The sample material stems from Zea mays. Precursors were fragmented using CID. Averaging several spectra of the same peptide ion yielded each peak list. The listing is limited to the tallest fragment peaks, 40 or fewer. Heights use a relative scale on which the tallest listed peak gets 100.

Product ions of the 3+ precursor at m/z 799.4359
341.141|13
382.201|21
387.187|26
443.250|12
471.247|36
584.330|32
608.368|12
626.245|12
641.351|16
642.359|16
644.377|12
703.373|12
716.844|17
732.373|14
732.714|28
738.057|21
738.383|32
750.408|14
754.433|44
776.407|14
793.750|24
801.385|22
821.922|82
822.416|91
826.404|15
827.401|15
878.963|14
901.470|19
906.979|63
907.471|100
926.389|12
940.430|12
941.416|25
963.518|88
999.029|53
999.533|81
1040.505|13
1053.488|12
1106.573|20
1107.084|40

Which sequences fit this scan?
1) ALSQALGIPLHLAAVDDNPLPDR | confident, 99%

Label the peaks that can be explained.
382.201  b4-H2O
387.187  y3
443.250  a5
471.247  b5
584.330  b6
641.351  b7
716.844  y13^2
738.057  y21^3
738.383  y21^3 M+1
754.433  b8
793.750  prec-NH3^3
821.922  y15^2
822.416  y15^2 M+1
826.404  y7
827.401  y7 M+1
906.979  y17^2
907.471  y17^2 M+1
941.416  y8
963.518  y18^2
999.029  y19^2
999.533  y19^2 M+1
1040.505  y9
1106.573  y21^2
1107.084  y21^2 M+1